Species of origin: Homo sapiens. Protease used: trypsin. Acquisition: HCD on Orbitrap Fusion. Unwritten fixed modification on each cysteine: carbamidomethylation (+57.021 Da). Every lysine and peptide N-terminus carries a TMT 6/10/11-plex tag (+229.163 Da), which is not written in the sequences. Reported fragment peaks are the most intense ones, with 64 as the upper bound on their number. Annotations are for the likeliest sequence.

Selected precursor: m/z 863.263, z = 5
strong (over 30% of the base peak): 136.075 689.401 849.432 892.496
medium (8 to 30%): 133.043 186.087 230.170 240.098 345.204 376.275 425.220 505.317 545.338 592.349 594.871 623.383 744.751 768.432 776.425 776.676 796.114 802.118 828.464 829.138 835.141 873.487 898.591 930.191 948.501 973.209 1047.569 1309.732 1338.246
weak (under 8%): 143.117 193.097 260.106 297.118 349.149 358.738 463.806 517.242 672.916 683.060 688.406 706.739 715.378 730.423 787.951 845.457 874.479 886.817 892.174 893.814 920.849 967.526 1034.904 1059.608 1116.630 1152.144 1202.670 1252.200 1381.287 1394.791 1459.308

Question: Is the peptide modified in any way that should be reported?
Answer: None to report.

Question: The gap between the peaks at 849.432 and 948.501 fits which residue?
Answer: The spacing comes out at 99.069. That corresponds to valine (V), residue mass 99.068.

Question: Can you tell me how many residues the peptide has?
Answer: The peptide is 31 residues long.

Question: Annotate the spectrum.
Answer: [(376.275, "y1 +K"), (505.317, "y2 +E"), (592.349, "y3 +S"), (689.401, "y4 +P"), (345.204, "y4(2+)"), (849.432, "y5 +C"), (425.220, "y5(2+)"), (948.501, "y6 +V"), (1047.569, "y7 +V"), (358.738, "b2(2+) +KE"), (463.806, "b4(2+) +PL"), (545.338, "b5(2+) +Y"), (594.871, "b6(2+) +V"), (623.383, "b7(2+) +G"), (672.916, "b8(2+) +V"), (730.423, "b9(2+) +D"), (787.951, "b10(2+) +D"), (845.457, "b11(2+) +D"), (683.060, "b12(3+) +K"), (1059.608, "b13(2+) +A"), (706.739, "b13(3+)"), (1116.630, "b14(2+) +N"), (744.751, "b14(3+)"), (1152.144, "b15(2+) +A"), (768.432, "b15(3+)"), (1202.670, "b16(2+) +T"), (802.118, "b16(3+)"), (1252.200, "b17(2+) +V"), (835.141, "b17(3+)"), (873.487, "b18(3+) +D"), (892.496, "b19(3+) +G"), (930.191, "b20(3+) +L"), (186.087, "internal-AN"), (260.106, "internal-VC"), (349.149, "internal-QGY"), (133.043, "imm. C(cam)"), (136.075, "imm. Y"), (230.170, "cleaved tag")]

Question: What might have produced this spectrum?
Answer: KEPLYVGVDDDKANATVDGLEQGYVVCPSEK
Estimated probability: 99%

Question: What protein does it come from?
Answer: ATP-dependent RNA helicase DDX18 (DDX18, Q9NVP1), residues 381 to 411.

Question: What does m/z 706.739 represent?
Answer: That's b13(3+) at m/z 706.739, in other words the first 13 residues (KEPLYVGVDDDKA), charge 3+.

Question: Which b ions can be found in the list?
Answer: b2, b4, b5, b6, b7, b8, b9, b10, b11, b12, b13, b14, b15, b16, b17, b18, b19 and b20.